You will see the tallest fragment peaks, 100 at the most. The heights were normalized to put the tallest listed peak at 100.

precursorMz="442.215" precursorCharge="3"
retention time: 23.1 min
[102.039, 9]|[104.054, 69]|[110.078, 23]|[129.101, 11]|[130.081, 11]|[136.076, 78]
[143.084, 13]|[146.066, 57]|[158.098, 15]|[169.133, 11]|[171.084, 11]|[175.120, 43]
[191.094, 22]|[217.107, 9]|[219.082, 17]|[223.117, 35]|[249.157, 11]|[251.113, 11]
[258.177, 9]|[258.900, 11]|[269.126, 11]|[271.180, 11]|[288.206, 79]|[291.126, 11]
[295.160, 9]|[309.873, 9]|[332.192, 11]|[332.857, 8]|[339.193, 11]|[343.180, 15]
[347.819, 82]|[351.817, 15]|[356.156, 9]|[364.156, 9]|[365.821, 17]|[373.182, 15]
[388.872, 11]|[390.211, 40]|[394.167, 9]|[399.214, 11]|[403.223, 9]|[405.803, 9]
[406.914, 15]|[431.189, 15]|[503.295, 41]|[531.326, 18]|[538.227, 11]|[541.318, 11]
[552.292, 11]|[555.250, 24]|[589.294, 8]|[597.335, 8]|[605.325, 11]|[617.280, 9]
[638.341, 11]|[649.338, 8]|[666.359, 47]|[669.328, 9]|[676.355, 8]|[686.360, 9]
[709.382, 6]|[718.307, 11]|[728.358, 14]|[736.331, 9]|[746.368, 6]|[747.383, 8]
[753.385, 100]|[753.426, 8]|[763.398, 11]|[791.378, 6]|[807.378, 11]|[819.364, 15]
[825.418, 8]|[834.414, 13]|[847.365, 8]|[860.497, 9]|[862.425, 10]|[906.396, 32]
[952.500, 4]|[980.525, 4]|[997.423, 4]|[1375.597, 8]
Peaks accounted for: 175.120 = y1 +R | 288.206 = y2 +L | 403.223 = y3 +D | 589.294 = y5 +GE | 219.082 = b2 +MS | 736.331 = b6 | 271.180 = y2-NH3 | 728.358 = y6-NH3 | 825.418 = y7-NH3 | 555.250 = int(PRGED) | 104.054 = M immonium | 136.076 = Y immonium
Ranking: {"MSTYPRGEDLR": "98%"}
Calculated monoisotopic mass: 1323.6241 Da
Backbone bonds with an ion: 5 of 10
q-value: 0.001
Organism: Corynebacterium glutamicum
Precursor neutral mass: 1323.623 Da
Order not fixed by the main ion series: M1-S2, T3-R6, G7-E8

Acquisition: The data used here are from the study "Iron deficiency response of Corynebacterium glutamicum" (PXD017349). The biological material was derived from Corynebacterium glutamicum ATCC 13032. Sample details: strain: ATCC 13032; genotype: wild type; material: cells; medium: glucose minimal medium; time: late exponential phase; treatment: regular iron; dose: 36 µM iron. The digest was prepared with trypsin. Instrument of acquisition: TripleTOF 6600.